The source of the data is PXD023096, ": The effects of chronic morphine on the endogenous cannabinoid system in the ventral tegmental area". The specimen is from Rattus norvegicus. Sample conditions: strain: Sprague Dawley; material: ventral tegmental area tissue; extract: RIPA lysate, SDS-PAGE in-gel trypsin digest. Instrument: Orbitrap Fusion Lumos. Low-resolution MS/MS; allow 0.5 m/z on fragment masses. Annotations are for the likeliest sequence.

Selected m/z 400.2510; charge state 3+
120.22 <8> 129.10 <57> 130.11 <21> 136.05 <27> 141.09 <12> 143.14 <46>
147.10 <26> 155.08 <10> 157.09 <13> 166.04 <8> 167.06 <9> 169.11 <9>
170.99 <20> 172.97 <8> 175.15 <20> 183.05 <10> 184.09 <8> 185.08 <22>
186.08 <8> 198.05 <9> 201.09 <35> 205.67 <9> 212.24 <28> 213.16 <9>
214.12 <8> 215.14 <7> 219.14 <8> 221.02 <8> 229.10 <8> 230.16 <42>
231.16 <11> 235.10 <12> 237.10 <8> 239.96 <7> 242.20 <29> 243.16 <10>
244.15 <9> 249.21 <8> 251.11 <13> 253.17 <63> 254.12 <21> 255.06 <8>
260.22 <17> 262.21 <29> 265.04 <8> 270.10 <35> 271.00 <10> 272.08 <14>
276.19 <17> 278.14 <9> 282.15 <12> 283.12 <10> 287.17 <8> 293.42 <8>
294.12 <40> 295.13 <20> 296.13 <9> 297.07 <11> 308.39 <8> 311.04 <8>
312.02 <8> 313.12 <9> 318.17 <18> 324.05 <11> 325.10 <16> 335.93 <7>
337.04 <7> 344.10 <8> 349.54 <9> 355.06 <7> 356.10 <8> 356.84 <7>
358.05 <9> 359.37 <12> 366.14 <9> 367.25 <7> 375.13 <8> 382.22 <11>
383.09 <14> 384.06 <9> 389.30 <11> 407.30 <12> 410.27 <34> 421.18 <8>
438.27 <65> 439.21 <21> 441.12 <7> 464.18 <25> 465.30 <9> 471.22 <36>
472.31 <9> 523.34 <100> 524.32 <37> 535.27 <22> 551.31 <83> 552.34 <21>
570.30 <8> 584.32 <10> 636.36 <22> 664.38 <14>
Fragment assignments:
147.10,y1 +K
294.12,y2 +M[Oxidation]
407.30,y3 +I
464.18,y4 +G
535.27,y5 +A
270.10,b2 +LR
438.27,b4 +PA
551.31,b5 +L
664.38,b6 +L
129.10,y1-H2O
253.17,b2-NH3
242.20,a2
276.19,b5(2+) or y2-H2O
439.21,b4 13C
552.34,b5 13C
Peptide matches: {"LRPALLAGIM[Oxidation]K": "99%"}
PTMs: oxidation on M10 | Molecular formula: C54H99N15O13S | Monoisotopic mass: 1197.7267 Da | Precursor mass error: +3.7 ppm | From protein: Glutathione S-transferase kappa 1 (Gstk1, P24473) | Position in protein: 39-49 | Taxon: Rattus norvegicus | Residues the ladder does not order: L1-R2, P3-A4